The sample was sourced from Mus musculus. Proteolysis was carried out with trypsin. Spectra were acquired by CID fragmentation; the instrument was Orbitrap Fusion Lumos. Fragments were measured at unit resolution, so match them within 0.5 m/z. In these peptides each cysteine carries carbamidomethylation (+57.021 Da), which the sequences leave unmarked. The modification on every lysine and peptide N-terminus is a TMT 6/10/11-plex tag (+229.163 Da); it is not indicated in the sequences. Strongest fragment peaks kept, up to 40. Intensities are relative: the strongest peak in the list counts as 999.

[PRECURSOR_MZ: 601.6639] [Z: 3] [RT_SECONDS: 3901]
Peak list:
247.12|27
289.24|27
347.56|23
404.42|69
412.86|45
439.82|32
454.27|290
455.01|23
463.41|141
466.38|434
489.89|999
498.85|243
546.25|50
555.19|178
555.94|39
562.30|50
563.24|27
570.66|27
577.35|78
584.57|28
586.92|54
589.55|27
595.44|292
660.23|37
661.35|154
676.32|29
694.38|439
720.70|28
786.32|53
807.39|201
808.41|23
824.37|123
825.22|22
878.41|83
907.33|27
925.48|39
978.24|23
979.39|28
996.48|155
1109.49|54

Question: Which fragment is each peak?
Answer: 489.89 is b7-H2O(2+), 694.38 is y6, 466.38 is y4, 498.85 is b7(2+), 807.39 is y7, 555.19 is b8(2+), 996.48 is b7, 661.35 is b4, 463.41 is b6(2+), 824.37 is b5, 878.41 is y8, 577.35 is y5-H2O, 404.42 is y7(2+), 1109.49 is b8, 786.32 is b12(2+), 546.25 is b8-H2O(2+), 562.30 is b3, 925.48 is b6, 439.82 is y8(2+), 676.32 is y6-H2O, 808.41 is y7 13C, 825.22 is b5 13C

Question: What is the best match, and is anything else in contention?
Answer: NFAVYTALVEPHGR
Assignment confidence: 99%

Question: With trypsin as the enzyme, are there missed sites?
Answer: It has none.

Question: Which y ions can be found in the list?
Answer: y4, y6, y7 and y8.